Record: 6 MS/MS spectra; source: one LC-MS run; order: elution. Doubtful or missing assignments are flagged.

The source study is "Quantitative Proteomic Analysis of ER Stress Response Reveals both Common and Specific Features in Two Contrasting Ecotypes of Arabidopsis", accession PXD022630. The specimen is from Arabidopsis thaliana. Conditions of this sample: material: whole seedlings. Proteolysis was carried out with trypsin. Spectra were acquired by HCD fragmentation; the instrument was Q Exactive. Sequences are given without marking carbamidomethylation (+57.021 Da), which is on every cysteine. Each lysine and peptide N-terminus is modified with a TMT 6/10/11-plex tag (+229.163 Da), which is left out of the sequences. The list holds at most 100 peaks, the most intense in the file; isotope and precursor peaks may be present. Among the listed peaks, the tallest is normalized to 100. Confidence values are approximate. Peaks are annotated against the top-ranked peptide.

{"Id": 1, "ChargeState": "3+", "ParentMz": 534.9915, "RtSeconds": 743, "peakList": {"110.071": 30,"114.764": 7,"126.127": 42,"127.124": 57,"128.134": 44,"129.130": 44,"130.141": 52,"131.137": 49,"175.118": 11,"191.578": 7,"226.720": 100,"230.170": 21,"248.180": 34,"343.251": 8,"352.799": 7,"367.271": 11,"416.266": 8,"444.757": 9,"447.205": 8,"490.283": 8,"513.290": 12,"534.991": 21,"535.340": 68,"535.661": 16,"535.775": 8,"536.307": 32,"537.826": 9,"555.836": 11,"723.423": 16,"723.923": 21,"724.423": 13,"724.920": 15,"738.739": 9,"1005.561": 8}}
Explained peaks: none made
Ranked matches: unknown

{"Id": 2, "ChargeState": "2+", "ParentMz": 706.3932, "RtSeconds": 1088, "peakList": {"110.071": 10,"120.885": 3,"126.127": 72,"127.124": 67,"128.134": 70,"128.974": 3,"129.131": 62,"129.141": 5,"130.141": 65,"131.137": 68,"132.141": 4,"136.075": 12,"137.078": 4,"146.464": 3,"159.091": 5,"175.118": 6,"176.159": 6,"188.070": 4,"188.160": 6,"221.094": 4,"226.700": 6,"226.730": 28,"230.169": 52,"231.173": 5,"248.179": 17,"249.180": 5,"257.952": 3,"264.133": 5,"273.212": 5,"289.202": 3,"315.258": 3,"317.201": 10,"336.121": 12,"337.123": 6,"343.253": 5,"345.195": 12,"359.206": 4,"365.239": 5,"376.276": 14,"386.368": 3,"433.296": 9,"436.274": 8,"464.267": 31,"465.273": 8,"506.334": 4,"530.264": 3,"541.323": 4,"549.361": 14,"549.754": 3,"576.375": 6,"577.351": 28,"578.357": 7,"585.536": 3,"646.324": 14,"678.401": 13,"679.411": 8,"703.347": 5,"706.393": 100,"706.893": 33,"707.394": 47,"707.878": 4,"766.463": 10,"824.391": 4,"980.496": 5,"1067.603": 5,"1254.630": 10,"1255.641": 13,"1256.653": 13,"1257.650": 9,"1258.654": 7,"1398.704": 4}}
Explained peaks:
126.127  reporter
127.124  reporter
128.134  reporter
129.131  reporter
129.141  reporter
130.141  reporter
131.137  reporter
132.141  reporter 13C
136.075  immonium Y
230.169  intact tag
231.173  intact tag 13C
317.201  a1
345.195  b1
376.276  y1
433.296  y2
578.357  y3-H2O
646.324  b4
703.347  b5
706.393  parent^2
706.893  parent^2 13C
707.394  parent^2 13C2
766.463  y5
1067.603  y8
Ranked matches:
1. DVSDGLYGK | 90%

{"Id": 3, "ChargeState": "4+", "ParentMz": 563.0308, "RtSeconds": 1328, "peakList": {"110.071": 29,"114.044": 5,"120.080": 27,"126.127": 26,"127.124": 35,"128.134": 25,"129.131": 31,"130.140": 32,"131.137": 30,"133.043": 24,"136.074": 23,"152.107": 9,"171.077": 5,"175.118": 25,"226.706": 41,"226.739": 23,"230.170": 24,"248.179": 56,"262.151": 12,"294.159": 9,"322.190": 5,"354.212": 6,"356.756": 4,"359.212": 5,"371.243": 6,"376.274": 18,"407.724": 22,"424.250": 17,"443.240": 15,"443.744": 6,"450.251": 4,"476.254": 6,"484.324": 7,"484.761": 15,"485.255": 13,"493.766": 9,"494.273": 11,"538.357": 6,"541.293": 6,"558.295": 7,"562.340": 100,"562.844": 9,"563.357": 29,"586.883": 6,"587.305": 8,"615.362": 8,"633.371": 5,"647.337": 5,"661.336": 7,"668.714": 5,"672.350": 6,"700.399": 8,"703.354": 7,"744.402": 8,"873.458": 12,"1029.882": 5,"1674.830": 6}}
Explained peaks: none made
Ranked matches: no peptide assigned

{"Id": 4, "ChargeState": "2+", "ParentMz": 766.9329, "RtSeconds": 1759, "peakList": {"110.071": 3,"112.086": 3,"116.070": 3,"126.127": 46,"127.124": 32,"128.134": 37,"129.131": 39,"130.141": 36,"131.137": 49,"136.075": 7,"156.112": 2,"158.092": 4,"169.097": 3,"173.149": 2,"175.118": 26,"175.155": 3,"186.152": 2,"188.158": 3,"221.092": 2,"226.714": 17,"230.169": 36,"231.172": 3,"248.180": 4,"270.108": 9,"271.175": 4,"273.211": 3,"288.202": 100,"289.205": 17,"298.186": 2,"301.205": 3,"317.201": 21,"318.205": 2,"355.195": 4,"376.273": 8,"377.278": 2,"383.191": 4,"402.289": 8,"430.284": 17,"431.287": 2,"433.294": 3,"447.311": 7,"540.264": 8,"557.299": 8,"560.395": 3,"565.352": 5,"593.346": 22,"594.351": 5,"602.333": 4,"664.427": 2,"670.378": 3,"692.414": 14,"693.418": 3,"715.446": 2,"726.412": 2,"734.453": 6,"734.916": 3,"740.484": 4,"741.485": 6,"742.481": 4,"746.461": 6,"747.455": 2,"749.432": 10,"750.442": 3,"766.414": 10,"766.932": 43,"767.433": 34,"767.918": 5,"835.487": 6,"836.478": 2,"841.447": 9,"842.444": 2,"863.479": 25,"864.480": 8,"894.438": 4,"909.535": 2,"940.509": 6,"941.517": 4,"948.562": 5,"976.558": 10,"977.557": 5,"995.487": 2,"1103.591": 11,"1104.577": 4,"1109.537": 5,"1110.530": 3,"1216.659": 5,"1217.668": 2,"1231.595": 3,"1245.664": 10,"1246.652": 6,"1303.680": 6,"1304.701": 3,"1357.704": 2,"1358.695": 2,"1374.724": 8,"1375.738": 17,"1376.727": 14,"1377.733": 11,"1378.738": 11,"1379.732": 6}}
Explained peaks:
112.086  immonium R-NH3
126.127  reporter
127.124  reporter
128.134  reporter
129.131  reporter
130.141  reporter
131.137  reporter
136.075  immonium Y
158.092  y1-NH3
175.118  y1
230.169  intact tag
231.172  intact tag 13C
270.108  int. PGD
271.175  y2-NH3
288.202  y2
289.205  y2 13C
317.201  b1
318.205  b1 13C
383.191  int. LPGD
402.289  a2
430.284  b2
431.287  b2 13C
557.299  y5
565.352  a3
593.346  b3
594.351  b3 13C
664.427  a4
670.378  y6
692.414  b4
693.418  b4 13C
749.432  b5
750.442  b5 13C
766.932  parent^2
767.433  parent^2 13C
835.487  a6
836.478  a6 13C
841.447  y8
842.444  y8 13C
863.479  b6
864.480  b6 13C
940.509  y9
941.517  y9 13C
948.562  a7
976.558  b7
977.557  b7 13C
1103.591  y10
1104.577  y10 13C
1216.659  y11
1217.668  a10
1245.664  b10
1246.652  b10 13C
Ranked matches:
1. SIYVGNLPGDIR | 98%

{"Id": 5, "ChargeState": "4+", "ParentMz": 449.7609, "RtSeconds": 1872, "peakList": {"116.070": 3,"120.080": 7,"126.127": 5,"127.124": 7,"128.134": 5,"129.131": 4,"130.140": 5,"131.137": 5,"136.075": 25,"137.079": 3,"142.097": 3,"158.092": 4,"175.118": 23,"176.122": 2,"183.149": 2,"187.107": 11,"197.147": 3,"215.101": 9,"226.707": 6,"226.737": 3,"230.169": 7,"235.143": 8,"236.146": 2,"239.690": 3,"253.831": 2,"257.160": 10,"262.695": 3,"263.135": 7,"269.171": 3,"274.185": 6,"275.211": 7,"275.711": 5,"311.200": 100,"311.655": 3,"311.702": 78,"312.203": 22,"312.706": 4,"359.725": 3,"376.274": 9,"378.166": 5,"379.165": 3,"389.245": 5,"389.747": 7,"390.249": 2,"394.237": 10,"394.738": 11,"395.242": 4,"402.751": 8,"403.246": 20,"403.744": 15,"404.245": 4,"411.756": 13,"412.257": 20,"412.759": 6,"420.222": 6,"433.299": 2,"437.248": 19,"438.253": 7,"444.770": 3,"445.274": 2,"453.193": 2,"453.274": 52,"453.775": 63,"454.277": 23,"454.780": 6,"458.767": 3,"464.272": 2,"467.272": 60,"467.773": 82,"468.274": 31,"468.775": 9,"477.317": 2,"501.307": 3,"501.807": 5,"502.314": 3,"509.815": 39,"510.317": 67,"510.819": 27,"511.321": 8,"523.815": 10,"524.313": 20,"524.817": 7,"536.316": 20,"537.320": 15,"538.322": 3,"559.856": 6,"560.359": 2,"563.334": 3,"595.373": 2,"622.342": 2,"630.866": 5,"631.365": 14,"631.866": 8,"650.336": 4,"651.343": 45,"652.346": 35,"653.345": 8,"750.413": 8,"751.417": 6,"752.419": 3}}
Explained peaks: none made
Ranked matches: no reliable match

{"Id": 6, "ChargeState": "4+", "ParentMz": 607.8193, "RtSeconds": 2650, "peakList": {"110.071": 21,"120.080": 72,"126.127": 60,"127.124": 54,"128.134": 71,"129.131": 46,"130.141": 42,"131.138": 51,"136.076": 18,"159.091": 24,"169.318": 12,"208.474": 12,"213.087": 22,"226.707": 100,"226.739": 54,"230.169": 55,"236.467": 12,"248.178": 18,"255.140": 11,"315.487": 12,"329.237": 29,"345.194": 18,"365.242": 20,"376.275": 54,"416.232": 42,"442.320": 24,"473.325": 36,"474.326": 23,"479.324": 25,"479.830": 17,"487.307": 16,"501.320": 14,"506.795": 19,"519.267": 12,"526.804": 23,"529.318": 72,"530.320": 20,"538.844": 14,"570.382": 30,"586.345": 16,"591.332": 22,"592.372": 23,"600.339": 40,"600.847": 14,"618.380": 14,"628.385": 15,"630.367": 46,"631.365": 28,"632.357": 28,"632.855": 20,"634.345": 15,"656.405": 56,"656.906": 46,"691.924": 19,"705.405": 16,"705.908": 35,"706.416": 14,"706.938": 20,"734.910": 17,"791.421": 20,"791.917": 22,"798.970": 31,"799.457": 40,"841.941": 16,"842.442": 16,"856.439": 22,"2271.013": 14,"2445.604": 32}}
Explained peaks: none made
Ranked matches: unknown